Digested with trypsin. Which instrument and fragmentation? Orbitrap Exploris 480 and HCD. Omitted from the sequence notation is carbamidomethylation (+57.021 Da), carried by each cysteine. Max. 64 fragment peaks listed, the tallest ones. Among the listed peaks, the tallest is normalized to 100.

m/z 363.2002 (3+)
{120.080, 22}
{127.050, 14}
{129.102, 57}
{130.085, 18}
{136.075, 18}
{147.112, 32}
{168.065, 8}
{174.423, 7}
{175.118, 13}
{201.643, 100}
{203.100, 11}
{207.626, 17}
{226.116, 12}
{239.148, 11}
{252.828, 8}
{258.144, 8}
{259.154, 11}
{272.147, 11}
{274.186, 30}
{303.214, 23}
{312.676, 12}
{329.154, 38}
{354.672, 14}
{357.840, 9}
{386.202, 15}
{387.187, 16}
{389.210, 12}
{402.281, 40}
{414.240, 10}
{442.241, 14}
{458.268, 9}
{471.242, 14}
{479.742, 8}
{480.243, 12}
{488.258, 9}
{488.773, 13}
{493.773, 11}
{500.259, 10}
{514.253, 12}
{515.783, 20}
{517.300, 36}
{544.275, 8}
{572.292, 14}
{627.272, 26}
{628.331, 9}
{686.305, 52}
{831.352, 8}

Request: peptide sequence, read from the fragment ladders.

With a charge of 3+, the precursor at m/z 363.2002 amounts to 1086.579 Da as a neutral molecule.

Reading from the C-terminal end, the y series starts at water plus a proton (19.018):
y1 147.112: +128.094 = K
y2 303.214: +156.102 = R
y3 402.281: +99.067 = V
y4 517.300: +115.019 = D
Last y -> MH+ (whole peptide): 570.29 = residues left unassigned

Beginning at a proton (1.007), read the b ions from the N-terminus:
b? 329.154: +328.147 = residues left unassigned
b? 442.241: +113.087 = L/I
b? 686.305: +244.064 = a gap that may be D + E (this step gives no order)
MH+ - H2O - last b ion: 383.27 = residues left unassigned

Joining the ladders at b 442.241 and y 517.300: 129.05 = E

From these steps alone: [328.147 Da]LEDVRK. L stands for leucine or isoleucine, which have the same mass.

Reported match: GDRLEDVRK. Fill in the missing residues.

- GDR: calculated 328.150, observed 328.147
Peptide mass: 1086.578 Da (calculated).

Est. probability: 99%
Matched peaks:
201.643 → y3++
129.102 → y1-H2O
686.305 → b6
402.281 → y3
329.154 → b3
517.300 → y4
147.112 → y1
303.214 → y2
515.783 → y8++
130.085 → y1-NH3
442.241 → b4
471.242 → b8++
259.154 → y4++
414.240 → a4
628.331 → y5-H2O
458.268 → y7++